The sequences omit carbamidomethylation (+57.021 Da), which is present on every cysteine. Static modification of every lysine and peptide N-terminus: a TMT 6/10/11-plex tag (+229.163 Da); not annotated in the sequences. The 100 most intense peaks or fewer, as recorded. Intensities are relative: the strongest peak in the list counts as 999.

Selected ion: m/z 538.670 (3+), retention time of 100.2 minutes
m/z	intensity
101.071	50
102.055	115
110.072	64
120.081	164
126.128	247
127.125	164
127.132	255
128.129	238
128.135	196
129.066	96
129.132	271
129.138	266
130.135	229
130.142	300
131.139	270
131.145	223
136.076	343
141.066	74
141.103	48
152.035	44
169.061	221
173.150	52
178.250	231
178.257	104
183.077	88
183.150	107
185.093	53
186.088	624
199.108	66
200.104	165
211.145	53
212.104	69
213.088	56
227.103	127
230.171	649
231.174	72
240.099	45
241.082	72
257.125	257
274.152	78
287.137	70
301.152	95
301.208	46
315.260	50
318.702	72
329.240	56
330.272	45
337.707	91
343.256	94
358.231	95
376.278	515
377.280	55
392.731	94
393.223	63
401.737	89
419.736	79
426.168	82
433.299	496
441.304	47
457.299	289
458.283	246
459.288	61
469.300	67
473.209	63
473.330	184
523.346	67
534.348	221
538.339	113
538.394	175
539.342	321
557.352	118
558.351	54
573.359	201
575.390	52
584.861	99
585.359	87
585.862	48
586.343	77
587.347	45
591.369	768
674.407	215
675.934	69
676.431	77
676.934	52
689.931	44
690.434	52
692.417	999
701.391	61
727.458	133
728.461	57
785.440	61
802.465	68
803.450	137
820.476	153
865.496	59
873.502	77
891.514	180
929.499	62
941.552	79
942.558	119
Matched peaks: 376.278: y1 +K; 473.330: y2 +P; 329.240: b1 +V; 557.352: b3 +ID; 727.458: b5 +LG; 941.552: b7 +VD; 230.171: intact tag; 126.128: reporter ion; 127.125: reporter ion; 127.132: reporter ion; 128.129: reporter ion; 128.135: reporter ion; 129.132: reporter ion; 129.138: reporter ion; 130.135: reporter ion; 130.142: reporter ion; 131.139: reporter ion; 131.145: reporter ion; 231.174: intact tag isotope; 377.280: y1 isotope; 558.351: b3 isotope; 728.461: b5 isotope
Interpretation: VIDLGVDVTPK [strong]
Modifications: only the fixed ones | Molecular formula: C68[13C]8H130N14[15N]2O21 | Bond coverage: 6 of 10 | Protein: Cobalamin B12-binding domain protein (Dhaf_4321, B8FUQ6) | Protein positions: 118-128 | Protein's organism: Desulfitobacterium hafniense | Order not shown by the fragments: I2-D3, L4-G5, V6-D7, V8-T9

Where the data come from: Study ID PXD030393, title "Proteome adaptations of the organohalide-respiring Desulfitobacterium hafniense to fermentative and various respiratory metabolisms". The sample originates from Desulfitobacterium hafniense DCB-2. Sample details: strain: DCB-2; material: cells; extract: OFF-Gel peptide fraction; fraction: 01. enzyme=trypsin. The instrument was Orbitrap Fusion Lumos, and the fragmentation method was HCD.